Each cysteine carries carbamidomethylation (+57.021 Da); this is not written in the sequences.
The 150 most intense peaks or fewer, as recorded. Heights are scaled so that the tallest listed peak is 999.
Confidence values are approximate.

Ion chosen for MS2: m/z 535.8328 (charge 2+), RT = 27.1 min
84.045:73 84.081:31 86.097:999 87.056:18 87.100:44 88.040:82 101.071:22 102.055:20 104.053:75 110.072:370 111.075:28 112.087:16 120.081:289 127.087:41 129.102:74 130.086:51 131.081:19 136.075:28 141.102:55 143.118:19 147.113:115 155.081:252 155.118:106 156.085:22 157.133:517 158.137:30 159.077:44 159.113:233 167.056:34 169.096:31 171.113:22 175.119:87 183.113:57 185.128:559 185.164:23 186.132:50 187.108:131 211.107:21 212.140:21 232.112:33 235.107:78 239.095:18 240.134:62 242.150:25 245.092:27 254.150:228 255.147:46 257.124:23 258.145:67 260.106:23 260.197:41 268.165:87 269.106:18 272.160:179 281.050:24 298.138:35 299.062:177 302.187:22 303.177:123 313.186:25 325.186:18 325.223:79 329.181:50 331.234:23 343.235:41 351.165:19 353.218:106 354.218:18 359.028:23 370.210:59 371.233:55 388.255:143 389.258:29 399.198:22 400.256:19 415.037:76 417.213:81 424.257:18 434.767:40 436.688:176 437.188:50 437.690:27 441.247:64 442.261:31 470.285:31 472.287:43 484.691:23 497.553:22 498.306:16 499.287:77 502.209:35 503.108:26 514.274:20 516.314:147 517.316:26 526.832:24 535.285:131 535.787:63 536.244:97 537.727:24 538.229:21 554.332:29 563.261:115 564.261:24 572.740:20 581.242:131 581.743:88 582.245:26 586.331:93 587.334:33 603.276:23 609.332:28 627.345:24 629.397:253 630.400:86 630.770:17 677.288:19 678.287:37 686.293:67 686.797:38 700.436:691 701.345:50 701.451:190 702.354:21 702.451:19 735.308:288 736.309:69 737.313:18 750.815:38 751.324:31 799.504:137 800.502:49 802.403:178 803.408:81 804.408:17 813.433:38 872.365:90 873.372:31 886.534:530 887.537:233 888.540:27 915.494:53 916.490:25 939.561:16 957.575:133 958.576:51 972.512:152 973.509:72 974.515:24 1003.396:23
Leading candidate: LASVAIQGAIK - 0.99
Modified residues: none | Elemental formula: C48H87N13O14 | Calculated monoisotopic mass: 1069.6495 Da | Precursor error: +1.4 ppm | Explained intensity: 53% | Cleavages seen: 10 of 10 | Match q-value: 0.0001 | Taxon: Nezara viridula
Fragment ions:
| m/z | ion |
|---|---|
| 84.045 | immonium Q-17 |
| 84.081 | immonium K-17 |
| 86.097 | immonium L/I |
| 87.100 | immonium L/I iso1 |
| 101.071 | immonium Q |
| 129.102 | y1-18 |
| 130.086 | y1-17 |
| 131.081 | internal AS-28 |
| 143.118 | internal VA-28 |
| 147.113 | y1 |
| 157.133 | a2 |
| 158.137 | a2 iso1 |
| 159.077 | internal AS |
| 159.113 | internal SV-28 |
| 169.096 | internal SV-18 |
| 171.113 | internal VA |
| 185.128 | b2 |
| 186.132 | b2 iso1 |
| 187.108 | internal SV |
| 240.134 | internal ASV-18 |
| 242.150 | internal IQ |
| 254.150 | b3-18 |
| 257.124 | internal QGA |
| 258.145 | internal ASV |
| 260.197 | y2 |
| 272.160 | b3 |
| 313.186 | internal AIQ |
| 329.181 | internal ASVA |
| 331.234 | y3 |
| 353.218 | b4-18 |
| 354.218 | b4-18 iso1 |
| 370.210 | internal AIQG |
| 388.255 | y4 |
| 389.258 | y4 iso1 |
| 400.256 | y8^2+ |
| 424.257 | b5-18 |
| 434.767 | y9-18^2+ |
| 470.285 | y10-18^2+ |
| 499.287 | y5-17 |
| 516.314 | y5 |
| 517.316 | y5 iso1 |
| 526.832 | prec-18^2+ |
| 629.397 | y6 |
| 630.400 | y6 iso1 |
| 700.436 | y7 |
| 799.504 | y8 |
| 800.502 | y8 iso1 |
| 886.534 | y9 |
| 887.537 | y9 iso1 |
| 888.540 | y9 iso2 |
| 939.561 | y10-18 |
| 957.575 | y10 |
| 958.576 | y10 iso1 |

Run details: The sample was sourced from Nezara viridula. Recorded for this sample: material: salivary glands; sex and stage: mature female; extract: soluble protein extract, trypsin digest. Cleavage enzyme: trypsin. MS used: Q Exactive Plus.